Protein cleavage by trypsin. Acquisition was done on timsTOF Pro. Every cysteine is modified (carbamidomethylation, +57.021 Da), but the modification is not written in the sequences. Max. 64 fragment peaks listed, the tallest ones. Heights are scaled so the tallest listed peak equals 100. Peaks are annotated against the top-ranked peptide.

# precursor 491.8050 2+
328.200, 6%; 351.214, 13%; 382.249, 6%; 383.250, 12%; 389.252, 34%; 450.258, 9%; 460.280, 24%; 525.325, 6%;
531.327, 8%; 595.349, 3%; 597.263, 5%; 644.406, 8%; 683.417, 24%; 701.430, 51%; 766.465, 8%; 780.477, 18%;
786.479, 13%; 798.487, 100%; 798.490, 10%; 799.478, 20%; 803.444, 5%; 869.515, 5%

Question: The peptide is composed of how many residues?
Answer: Length: 11 residues.

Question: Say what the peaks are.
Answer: {"389.252": "y4", "460.280": "y5 +A", "531.327": "y6 +A", "644.406": "y7 +L", "701.430": "y8 +G", "351.214": "y8++", "798.487": "y9 +P", "869.515": "y10 +A", "328.200": "internal AAGK"}

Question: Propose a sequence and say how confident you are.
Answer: LAPGLAAGKGK (very high, 99%)

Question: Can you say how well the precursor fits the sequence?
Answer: The m/z calculates to 491.8058, so the error is -1.7 ppm.